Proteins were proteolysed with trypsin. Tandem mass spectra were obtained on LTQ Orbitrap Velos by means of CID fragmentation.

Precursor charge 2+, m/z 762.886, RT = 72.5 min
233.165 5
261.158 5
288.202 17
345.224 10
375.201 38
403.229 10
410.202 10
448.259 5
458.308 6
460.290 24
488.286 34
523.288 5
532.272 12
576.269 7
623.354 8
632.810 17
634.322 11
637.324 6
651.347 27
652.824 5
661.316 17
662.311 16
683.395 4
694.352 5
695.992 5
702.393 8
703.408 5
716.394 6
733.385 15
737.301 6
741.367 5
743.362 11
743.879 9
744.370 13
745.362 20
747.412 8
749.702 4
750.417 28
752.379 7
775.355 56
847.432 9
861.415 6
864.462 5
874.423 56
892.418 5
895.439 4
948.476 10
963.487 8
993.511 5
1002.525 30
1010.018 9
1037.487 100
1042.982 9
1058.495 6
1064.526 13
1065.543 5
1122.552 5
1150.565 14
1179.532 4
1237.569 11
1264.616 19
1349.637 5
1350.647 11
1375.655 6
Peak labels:
m/z 288.202: y2 +IR
m/z 403.229: y3 +D
m/z 532.272: y4 +E
m/z 661.316: y5 +E
m/z 775.355: y6 +N
m/z 874.423: y7 +V
m/z 1037.487: y8 +Y
m/z 1150.565: y9 +I
m/z 1264.616: y10 +N
m/z 632.810: y10 2+
m/z 261.158: b2 +FI
m/z 375.201: b3 +N
m/z 488.286: b4 +I
m/z 651.347: b5 +Y
m/z 750.417: b6 +V
m/z 864.462: b7 +N
m/z 1122.552: b9 +EE
m/z 1237.569: b10 +D
m/z 1350.647: b11 +I
m/z 634.322: b5-NH3
m/z 733.385: b6-NH3
m/z 847.432: b7-NH3
m/z 233.165: a2
m/z 460.290: a4
m/z 623.354: a5
Peptide: FINIYVNEEDIR
P(correct): 0.99
Calculated mass: 1523.7620 Da | Share of listed intensity explained: 64% | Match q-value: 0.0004 | Precursor neutral mass: 1523.757 Da | Order taken from the database: F1-I2